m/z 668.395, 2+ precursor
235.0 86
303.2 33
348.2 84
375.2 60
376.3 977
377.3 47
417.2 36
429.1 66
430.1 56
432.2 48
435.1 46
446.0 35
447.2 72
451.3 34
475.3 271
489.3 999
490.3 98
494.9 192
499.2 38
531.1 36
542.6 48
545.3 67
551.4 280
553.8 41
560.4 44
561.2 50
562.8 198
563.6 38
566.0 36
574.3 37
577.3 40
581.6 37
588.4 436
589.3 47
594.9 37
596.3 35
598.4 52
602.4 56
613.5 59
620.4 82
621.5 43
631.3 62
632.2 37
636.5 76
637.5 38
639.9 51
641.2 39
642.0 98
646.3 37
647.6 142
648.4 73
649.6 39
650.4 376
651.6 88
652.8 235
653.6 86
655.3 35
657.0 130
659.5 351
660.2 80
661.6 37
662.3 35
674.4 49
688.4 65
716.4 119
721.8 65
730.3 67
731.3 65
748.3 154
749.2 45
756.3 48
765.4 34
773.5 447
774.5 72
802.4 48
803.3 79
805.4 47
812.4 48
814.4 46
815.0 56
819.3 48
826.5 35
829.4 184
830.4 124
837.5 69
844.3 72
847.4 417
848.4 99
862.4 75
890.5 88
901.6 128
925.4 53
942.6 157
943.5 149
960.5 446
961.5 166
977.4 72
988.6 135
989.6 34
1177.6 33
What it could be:
* SFLSQGQVLK(tmt) - 0.99
PTMs: a TMT 6/10/11-plex tag on K10 | Formula: C58[13C]4H103N14[15N]O17 | Intensity explained: 56% | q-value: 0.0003 | Precursor neutral mass: 1334.775 Da | Stretches of unproven order: S1-F2
Peaks accounted for: b2 235.0; b3 348.2; y1 376.3; y1 isotope 377.3; b4-H2O 417.2; b4 435.1; y2 489.3; y2 isotope 490.3; y7++ 494.9; b5-H2O 545.3; y8++ 551.4; y3 588.4; y3 isotope 589.3; precursor-H2O++ 659.5; y4 716.4; b7-H2O 730.3; b7 748.3; b7 isotope 749.2; y5 773.5; y5 isotope 774.5; b8-H2O 829.4; b8 847.4; b8 isotope 848.4; y6 901.6; b9-H2O 942.6; b9 960.5; b9 isotope 961.5; y7 988.6; y7 isotope 989.6

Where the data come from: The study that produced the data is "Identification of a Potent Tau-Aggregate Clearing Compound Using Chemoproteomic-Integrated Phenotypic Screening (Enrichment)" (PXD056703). The analysed material came from Homo sapiens. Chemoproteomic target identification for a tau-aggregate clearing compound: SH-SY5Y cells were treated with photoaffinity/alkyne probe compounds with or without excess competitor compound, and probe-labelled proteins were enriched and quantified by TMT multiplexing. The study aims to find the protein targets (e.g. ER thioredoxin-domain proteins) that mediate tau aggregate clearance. Conditions of this sample: strain: SH-SY5Y; material: cell lysate; extract: streptavidin enrichment of probe-labelled proteins. The digest was prepared with trypsin. How were the spectra acquired? On Orbitrap Fusion Lumos, using CID. Fragment m/z values are accurate only to about 0.5.